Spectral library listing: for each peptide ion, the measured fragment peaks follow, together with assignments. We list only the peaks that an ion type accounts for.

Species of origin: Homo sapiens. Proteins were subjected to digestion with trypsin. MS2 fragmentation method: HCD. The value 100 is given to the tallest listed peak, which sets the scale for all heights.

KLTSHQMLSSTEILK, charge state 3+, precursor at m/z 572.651
BEGIN PEAKS
[101.071,33] [Imm-Q]
[102.055,31] [Imm-E]
[104.053,20] [Imm-M]
[110.072,43] [Imm-H]
[129.103,100] [y1-H2O]
[130.087,34] [y1-NH3]
[147.113,48] [y1]
[187.144,17] [y3^2]
[225.159,4] [b2-NH3]
[260.197,23] [y2]
[284.165,10] [b5^2]
[339.683,28] [b6-NH3^2]
[348.195,46] [b6^2]
[373.281,11] [y3]
[413.716,18] [b7^2]
[470.260,11] [b8^2]
[566.974,20] [precursor-NH3^3]
[567.322,30] [b5]
[598.806,5] [b11-H2O^2]
[643.837,16] [y11^2]
[663.822,4] [b12-NH3^2]
[687.355,9] [y12^2]
[690.402,11] [y6]
[695.376,10] [b6]
[729.375,6] [y13-NH3^2]
[737.880,24] [y13^2]
[794.430,21] [y14^2]
[890.520,32] [y8]
[1021.562,22] [y9]
END PEAKS
P(correct): 99%

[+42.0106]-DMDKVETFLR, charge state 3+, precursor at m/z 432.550
BEGIN PEAKS
[120.082,20] [Imm-F]
[130.050,19] [a1]
[158.046,3] [b1]
[158.093,10] [y1-NH3]
[175.120,45] [y1]
[218.141,4] [y3^2]
[221.130,9] [internal TF-CO]
[244.130,10] [internal DK]
[247.076,4] [internal MD]
[249.125,7] [internal TF]
[257.604,2] [b4-H2O^2]
[271.076,9] [b2-H2O]
[271.178,13] [y2-NH3]
[288.204,48] [y2]
[289.086,72] [b2]
[307.137,6] [b5-H2O^2]
[343.198,6] [internal DKV]
[380.662,2] [b6^2]
[404.113,14] [b3]
[418.247,4] [y3-NH3]
[422.185,2] [b7-H2O^2]
[426.547,13] [precursor-H2O^3]
[435.273,62] [y3]
[446.768,9] [y7^2]
[474.237,10] [internal MDKV]
[495.276,5] [y8-H2O^2]
[504.281,11] [y8^2]
[514.201,4] [b4-H2O]
[518.313,7] [y4-H2O]
[536.322,100] [y4]
[560.798,5] [y9-H2O^2]
[569.802,15] [y9^2]
[613.266,4] [b5-H2O]
[647.354,25] [y5-H2O]
[665.364,73] [y5]
[746.424,4] [y6-H2O]
[764.433,37] [y6]
[892.528,5] [y7]
[1007.558,4] [y8]
END PEAKS
P(correct): 99%

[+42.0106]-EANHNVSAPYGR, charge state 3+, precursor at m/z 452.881
BEGIN PEAKS
[102.054,7] [Imm-E]
[110.071,11] [Imm-H]
[136.075,8] [Imm-Y]
[144.065,11] [a1]
[158.092,4] [y1-NH3]
[169.096,3] [internal AP]
[175.119,14] [y1]
[215.101,3] [a2]
[225.087,5] [b2-H2O]
[232.141,9] [y2]
[233.128,5] [internal PY-CO]
[246.632,37] [y4^2]
[252.109,6] [internal NH]
[261.122,4] [internal PY]
[295.619,4] [b5-H2O^2]
[304.625,10] [b5^2]
[378.181,4] [y3-NH3]
[388.670,10] [b7-H2O^2]
[395.204,25] [y3]
[432.220,3] [y8^2]
[474.246,2] [y4-H2O]
[475.233,6] [y4-NH3]
[476.188,3] [b4-H2O]
[492.256,100] [y4]
[494.201,5] [b4]
[563.292,21] [y5]
[590.231,15] [b5-H2O]
[608.239,17] [b5]
[650.326,28] [y6]
[689.306,5] [b6-H2O]
[707.317,8] [b6]
[749.397,4] [y7]
[776.337,14] [b7-H2O]
[794.354,4] [b7]
[847.377,4] [b8-H2O]
[848.369,4] [b8-NH3]
[863.449,3] [y8]
END PEAKS
P(correct): 99%

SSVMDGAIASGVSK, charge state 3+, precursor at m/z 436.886
BEGIN PEAKS
[129.065,5] [internal GA]
[129.102,14] [y1-H2O]
[130.086,4] [y1-NH3]
[131.081,1] [internal AS-CO]
[145.060,2] [internal SG]
[147.076,8] [a2]
[147.112,7] [y1]
[157.060,2] [b2-H2O]
[157.133,6] [internal AI-CO]
[159.075,2] [internal AS]
[173.055,1] [internal DG]
[175.071,10] [b2]
[185.127,5] [internal AI]
[187.107,2] [y4-NH3^2]
[198.087,8] [internal ASG-H2O]
[203.120,5] [internal VM-CO]
[216.096,4] [internal ASG]
[216.133,9] [y2-H2O]
[226.117,1] [internal SGV-H2O]
[231.113,1] [internal VM]
[234.144,39] [y2]
[239.135,1] [y5^2]
[244.092,6] [internal DGA]
[244.128,2] [internal SGV]
[247.073,5] [internal MD]
[256.129,13] [b3-H2O]
[274.138,3] [b3]
[274.654,1] [y6^2]
[304.096,7] [internal MDG]
[315.165,5] [internal ASGV]
[329.179,1] [internal IASG]
[331.159,1] [internal SGVS]
[331.197,1] [y7^2]
[333.212,9] [y3]
[346.140,1] [internal VMD]
[357.176,2] [internal DGAI]
[375.130,5] [internal MDGA]
[390.233,22] [y4]
[459.253,2] [y5-H2O]
[477.265,51] [y5]
[530.295,9] [y6-H2O]
[548.302,100] [y6]
[559.213,4] [b6-H2O]
[577.227,4] [b6]
[620.267,2] [a7]
[630.254,10] [b7-H2O]
[643.376,1] [y7-H2O]
[648.267,11] [b7]
[661.386,18] [y7]
[789.446,4] [y9]
[904.475,7] [y10]
[1308.638,4] [precursor]
END PEAKS
P(correct): 99%